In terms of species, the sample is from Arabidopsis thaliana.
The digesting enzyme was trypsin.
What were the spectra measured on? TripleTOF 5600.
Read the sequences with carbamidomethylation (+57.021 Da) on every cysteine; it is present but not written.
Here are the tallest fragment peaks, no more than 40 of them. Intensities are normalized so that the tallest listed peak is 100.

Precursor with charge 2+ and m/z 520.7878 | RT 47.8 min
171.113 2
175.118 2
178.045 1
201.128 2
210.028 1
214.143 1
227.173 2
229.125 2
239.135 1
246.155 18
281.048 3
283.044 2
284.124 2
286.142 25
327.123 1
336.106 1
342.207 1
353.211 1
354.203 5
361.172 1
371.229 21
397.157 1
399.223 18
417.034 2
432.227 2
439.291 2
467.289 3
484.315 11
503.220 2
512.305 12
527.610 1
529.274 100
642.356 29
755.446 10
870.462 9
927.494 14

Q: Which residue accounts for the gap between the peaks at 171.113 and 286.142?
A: Gap of 115.029 observed, consistent with residue mass 115.027 for aspartate (D).

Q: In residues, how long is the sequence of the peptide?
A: 10 amino acid residues.

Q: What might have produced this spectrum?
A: LGDIIPADAR, 0.99

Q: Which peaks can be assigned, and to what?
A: b2 171.113; y1 175.118; internal II 227.173; y2-NH3 229.125; y2 246.155; internal PAD 284.124; b3 286.142; a4 371.229; b4 399.223; y4 432.227; a5 484.315; b5 512.305; y5 529.274; y6 642.356; y7 755.446; y8 870.462; y9 927.494

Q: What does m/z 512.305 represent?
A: Peak at m/z 512.305, assigned b5: the first 5 residues (LGDII), charge 1+.

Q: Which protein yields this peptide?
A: ATPase 2, plasma membrane-type (AHA2, P19456), residues 158 to 167; number of other genes with the same peptide: 19.

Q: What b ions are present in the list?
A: b2, b3, b4 and b5.